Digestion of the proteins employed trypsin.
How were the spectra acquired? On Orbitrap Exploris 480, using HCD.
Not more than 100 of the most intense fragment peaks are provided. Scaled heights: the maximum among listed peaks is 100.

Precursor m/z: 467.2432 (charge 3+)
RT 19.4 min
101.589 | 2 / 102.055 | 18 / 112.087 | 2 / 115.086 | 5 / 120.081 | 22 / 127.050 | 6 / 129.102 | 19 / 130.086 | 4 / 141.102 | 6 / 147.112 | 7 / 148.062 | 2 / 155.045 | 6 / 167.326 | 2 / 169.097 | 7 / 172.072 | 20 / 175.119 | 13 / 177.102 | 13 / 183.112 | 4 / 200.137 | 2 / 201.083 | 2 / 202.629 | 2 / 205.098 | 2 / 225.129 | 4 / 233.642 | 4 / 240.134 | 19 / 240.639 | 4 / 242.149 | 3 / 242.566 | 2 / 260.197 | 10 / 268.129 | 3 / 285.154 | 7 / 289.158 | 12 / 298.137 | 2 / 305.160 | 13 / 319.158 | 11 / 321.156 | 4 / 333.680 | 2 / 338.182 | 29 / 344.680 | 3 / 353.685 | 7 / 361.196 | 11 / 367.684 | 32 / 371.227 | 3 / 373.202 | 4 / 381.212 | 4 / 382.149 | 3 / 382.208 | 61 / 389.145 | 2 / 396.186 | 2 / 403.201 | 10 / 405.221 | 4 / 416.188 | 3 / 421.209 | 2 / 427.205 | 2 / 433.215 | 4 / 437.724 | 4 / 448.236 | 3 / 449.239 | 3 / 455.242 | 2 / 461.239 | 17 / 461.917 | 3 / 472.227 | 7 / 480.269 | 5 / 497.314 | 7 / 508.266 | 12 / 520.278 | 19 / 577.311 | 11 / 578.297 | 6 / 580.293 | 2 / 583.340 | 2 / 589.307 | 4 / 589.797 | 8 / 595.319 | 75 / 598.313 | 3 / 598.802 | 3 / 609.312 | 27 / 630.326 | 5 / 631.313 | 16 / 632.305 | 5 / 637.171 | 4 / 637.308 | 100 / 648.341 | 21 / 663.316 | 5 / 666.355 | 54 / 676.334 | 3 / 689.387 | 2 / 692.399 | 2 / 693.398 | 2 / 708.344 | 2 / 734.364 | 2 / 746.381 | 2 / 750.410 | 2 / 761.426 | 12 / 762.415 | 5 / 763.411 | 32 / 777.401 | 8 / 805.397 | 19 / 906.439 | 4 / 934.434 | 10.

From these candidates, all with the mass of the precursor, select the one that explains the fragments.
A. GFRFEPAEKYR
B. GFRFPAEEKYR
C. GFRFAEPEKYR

Choice A (GFRFEPAEKYR).

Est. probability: 99%
What each peak is:
- y1, 175.119
- y2, 338.182
- y3++, 233.642
- y4, 595.319
- y5, 666.355
- y5++, 333.680
- y6, 763.411
- y6++, 382.208
- y9++, 598.313
- y10+++, 448.236
- b2, 205.098
- b3, 361.196
- b4, 508.266
- b5, 637.308
- b5++, 319.158
- b6, 734.364
- b6++, 367.684
- b7, 805.397
- b7++, 403.201
- b8, 934.434
- y2-NH3, 321.156
- y3-NH3++, 225.129
- y4-H2O, 577.311
- y4-NH3, 578.297
- y4-H2O++, 289.158
- y5-H2O, 648.341
- y6-NH3, 746.381
- y6-H2O++, 373.202
- y7-H2O++, 437.724
- y9-H2O++, 589.307
- y9-NH3++, 589.797
- a2, 177.102
- a4, 480.269
- a5, 609.312
- a7, 777.401
- a8, 906.439
- p-H2O+++, 461.239
- int(PA-CO), 141.102
- int(PA), 169.097
- int(EPA), 298.137
- int(EKY), 421.209
- imm(E), 102.055
- imm(R-NH3), 112.087
- imm(F), 120.081